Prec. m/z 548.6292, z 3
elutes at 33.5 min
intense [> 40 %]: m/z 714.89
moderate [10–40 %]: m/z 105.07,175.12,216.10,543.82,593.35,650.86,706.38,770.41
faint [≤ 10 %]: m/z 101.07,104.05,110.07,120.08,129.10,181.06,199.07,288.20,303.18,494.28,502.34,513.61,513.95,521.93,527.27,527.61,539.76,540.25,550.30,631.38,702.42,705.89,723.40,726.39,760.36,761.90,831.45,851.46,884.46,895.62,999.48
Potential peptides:
1. SQQDVVREAETLIR 0.99
Calculated mass: 1642.8638 Da
Cleavages seen: 10 of 13
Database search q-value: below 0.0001
Organism: Akkermansia muciniphila
Precursor neutral mass: 1642.866 Da
Residues whose order the peaks leave open: S1-Q2, E8-A9, T11-L12
Peak identities: immonium Q 101.07, y1 175.12, b2-17 199.07, b2 216.10, y2 288.20, y8^2 494.28, y4 502.34, y9^2 543.82, y10^2 593.35, y5 631.38, y11^2 650.86, y12-18^2 705.89, y12-17^2 706.38, y12^2 714.89, y13-17^2 770.41, y7 831.45

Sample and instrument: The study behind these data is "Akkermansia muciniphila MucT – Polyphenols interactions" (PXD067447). Source organism: Akkermansia muciniphila ATCC BAA-835. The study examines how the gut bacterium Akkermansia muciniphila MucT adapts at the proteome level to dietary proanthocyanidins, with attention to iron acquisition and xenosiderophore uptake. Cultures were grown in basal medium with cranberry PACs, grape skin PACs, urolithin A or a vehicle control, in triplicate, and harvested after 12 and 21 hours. Experimental condition: strain: MucT (ATCC BAA-835); material: cells; medium: basal medium; treatment: vehicle control; time: 21 h. Protease for the digest: trypsin. The fragmentation method was HCD, and the measurements were made on Orbitrap Exploris 480.